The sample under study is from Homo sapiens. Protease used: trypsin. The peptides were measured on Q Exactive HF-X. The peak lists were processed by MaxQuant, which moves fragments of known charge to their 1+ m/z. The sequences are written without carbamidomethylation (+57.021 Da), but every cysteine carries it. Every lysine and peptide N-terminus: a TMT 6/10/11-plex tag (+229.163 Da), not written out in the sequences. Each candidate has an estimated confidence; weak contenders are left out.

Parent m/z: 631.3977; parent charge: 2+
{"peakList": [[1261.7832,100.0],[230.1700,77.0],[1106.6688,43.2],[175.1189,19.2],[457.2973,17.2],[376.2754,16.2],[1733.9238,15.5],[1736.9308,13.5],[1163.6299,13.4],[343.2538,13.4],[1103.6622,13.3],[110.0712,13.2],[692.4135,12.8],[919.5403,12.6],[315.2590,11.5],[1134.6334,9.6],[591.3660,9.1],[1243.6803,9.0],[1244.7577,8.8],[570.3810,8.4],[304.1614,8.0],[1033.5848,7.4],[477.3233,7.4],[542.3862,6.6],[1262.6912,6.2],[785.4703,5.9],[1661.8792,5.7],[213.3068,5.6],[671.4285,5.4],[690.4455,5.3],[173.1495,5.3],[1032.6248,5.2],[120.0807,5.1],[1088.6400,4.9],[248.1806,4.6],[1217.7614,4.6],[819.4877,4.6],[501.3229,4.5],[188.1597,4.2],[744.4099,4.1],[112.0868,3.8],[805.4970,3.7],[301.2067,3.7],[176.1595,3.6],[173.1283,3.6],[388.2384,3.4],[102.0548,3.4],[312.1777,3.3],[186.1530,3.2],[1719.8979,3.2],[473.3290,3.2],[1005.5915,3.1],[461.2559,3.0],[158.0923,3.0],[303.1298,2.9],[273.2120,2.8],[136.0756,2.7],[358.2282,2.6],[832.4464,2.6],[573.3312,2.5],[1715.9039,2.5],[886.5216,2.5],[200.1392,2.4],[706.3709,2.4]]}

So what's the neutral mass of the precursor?
1260.781 Da, from (m/z − 1.00728) × 2.

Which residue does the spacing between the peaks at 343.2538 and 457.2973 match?
Between the peaks lies a gap of 114.0435, matching asparagine (N), for which the residue mass is 114.0429.

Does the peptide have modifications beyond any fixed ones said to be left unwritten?
No, none.

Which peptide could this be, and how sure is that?
LNLTNTK
Estimated confidence: 0.99

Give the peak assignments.
cleaved tag at 230.1700 | a1 at 315.2590 | b1 at 343.2538 | y1 at 376.2754 | b2 at 457.2973 | y2 at 477.3233 | a3 at 542.3862 | b3 at 570.3810 | y3 at 591.3660 | b4 at 671.4285 | y4 at 692.4135 | b5 at 785.4703 | y5 at 805.4970 | b6 at 886.5216 | y6 at 919.5403 | precursor at 1261.7832